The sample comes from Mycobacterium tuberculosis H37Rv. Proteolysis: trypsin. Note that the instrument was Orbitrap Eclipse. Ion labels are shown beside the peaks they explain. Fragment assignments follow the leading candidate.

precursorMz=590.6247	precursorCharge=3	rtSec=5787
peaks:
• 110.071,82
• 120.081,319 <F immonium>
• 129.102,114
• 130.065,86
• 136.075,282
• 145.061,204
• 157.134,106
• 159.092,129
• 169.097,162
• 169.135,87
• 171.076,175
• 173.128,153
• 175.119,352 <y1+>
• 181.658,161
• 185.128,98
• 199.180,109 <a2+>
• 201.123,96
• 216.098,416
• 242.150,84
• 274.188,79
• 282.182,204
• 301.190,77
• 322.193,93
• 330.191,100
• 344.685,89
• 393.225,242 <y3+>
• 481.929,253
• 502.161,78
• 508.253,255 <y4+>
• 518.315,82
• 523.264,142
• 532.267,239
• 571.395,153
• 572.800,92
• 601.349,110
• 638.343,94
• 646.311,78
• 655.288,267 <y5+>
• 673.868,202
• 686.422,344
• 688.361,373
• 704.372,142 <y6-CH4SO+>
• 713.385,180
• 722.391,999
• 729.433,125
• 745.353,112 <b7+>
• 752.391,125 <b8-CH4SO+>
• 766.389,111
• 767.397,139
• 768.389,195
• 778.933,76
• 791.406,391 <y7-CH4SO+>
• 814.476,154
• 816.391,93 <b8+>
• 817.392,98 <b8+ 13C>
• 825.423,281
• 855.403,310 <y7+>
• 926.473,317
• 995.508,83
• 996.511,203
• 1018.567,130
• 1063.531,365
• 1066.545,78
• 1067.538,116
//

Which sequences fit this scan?
1. LLQM(ox)GDAAVSLM(ox)DAFR (confidence 99%)
Probable co-eluting peptide: SGALPALVHTHPSETVR (3+, m/z 591.32): b2+ 145.061, b3+ 216.098, y2+ 274.188, y6+ 688.361, y7+ 825.423, y8+ 926.473, y9+ 1063.531